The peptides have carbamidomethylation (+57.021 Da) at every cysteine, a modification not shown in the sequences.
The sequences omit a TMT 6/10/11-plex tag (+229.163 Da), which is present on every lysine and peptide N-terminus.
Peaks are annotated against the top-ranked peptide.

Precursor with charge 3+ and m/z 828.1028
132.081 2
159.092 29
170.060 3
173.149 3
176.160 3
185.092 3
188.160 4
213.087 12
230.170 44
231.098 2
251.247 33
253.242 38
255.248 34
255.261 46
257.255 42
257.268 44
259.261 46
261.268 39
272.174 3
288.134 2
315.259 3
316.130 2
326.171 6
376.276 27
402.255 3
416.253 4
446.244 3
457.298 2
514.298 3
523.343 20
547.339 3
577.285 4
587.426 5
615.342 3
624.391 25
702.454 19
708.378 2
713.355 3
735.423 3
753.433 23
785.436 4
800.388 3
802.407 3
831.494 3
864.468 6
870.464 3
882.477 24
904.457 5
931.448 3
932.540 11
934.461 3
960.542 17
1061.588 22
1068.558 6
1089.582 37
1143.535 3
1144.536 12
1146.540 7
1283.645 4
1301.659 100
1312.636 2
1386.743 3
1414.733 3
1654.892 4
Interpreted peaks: 376.276: y1 +K, 523.343: y2 +F, 624.391: y3 +T, 753.433: y4 +E, 882.477: y5 +E, 1068.558: y6 +W, 587.426: b1 +K, 702.454: b2 +D, 831.494: b3 +E, 416.253: b3^2+, 960.542: b4 +E, 1089.582: b5 +E, 1301.659: b7 +PD, 1414.733: b8 +L, 735.423: y4-H2O, 864.468: y5-H2O, 1283.645: b7-H2O, 932.540: a4, 1061.588: a5, 1386.743: a8, 185.092: PD-CO internal, 213.087: PD internal, 231.098: ET internal, 288.134: WE-CO internal, 316.130: WE internal, 326.171: PDL internal, 159.092: imm W, 230.170: whole tag
First choice: KDEEEPDLWEETFK
Estimated probability: 0.99
Could also be: -
Mods: only the fixed ones | Chemical formula: C104[13C]12H175N20[15N]3O36 | Theoretical neutral mass: 2481.2884 Da | Precursor mass error: -0.7 ppm | Bonds covered: 12 of 13 | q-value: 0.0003 | Species: Mytilus galloprovincialis | Neutral mass: 2481.287 Da | Residues whose order the peaks leave open: P6-D7

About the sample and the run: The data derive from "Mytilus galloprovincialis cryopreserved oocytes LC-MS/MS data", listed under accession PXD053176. Sample origin: Mytilus galloprovincialis. Digestion: trypsin. Instrument of acquisition: LTQ Orbitrap Elite.